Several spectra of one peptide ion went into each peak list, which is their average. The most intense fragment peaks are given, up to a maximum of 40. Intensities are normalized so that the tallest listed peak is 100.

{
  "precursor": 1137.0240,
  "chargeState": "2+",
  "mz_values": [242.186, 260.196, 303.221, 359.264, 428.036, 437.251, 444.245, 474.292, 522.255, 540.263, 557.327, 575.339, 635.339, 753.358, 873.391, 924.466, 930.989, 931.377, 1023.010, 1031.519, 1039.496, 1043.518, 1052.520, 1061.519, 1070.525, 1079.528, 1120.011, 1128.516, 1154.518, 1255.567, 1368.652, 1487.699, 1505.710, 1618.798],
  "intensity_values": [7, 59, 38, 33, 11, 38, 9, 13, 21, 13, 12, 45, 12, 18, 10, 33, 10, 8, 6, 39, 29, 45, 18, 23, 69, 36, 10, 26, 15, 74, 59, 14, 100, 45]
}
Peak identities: 260.20 = y2 +LK, 359.26 = y3 +V, 474.29 = y4 +D, 575.34 = y5 +T, 924.47 = y8 +SFD, 1039.50 = y9 +D, 1154.52 = y10 +D, 1255.57 = y11 +T, 1368.65 = y12 +L, 1505.71 = y13 +H, 753.36 = y13++, 1618.80 = y14 +I, 242.19 = y2-H2O, 557.33 = y5-H2O, 1487.70 = y13-H2O, 1128.52 = precursor-NH3++
Rank 1: MS(+79.97)DKIIHLTDDSFDTDVLK [0.99]
Mods: phosphorylation on S2
Chemical formula: C95H154N23O37PS
Monoisotopic mass: 2272.0334 Da
Source protein: Thioredoxin 1 (trxA, P0AA25)
Order taken from the database: M1-I5, S12-D14, L18-K19

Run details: This one is from Escherichia coli. Fragmented using HCD.